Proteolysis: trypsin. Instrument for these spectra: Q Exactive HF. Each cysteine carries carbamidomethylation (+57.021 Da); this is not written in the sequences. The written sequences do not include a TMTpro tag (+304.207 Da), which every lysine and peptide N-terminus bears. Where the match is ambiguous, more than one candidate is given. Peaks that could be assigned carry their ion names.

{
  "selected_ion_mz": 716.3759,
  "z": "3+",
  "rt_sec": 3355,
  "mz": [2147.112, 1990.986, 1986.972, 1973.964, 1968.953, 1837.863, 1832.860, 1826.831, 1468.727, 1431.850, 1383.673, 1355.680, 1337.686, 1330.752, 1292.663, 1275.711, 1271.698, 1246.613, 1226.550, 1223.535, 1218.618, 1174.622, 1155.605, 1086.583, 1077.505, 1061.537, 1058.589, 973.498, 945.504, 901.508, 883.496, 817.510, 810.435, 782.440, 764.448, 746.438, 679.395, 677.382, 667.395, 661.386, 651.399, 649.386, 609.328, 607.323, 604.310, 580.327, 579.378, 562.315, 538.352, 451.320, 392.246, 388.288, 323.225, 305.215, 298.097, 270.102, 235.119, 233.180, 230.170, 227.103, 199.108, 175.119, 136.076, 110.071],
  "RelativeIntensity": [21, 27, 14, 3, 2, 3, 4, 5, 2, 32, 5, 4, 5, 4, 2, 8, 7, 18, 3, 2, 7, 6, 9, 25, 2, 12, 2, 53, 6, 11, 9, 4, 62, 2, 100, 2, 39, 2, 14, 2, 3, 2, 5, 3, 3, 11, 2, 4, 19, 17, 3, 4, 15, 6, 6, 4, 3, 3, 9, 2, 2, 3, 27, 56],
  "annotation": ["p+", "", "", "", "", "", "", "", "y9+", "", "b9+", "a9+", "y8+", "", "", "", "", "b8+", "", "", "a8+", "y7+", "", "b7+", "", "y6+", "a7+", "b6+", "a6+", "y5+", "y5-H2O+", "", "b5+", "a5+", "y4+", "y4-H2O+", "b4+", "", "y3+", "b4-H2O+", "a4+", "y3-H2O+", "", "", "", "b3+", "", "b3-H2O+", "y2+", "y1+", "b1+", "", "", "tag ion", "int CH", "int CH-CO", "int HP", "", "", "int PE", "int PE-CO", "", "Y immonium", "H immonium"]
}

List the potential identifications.
SSTVMYICHPESK (prob. 99%)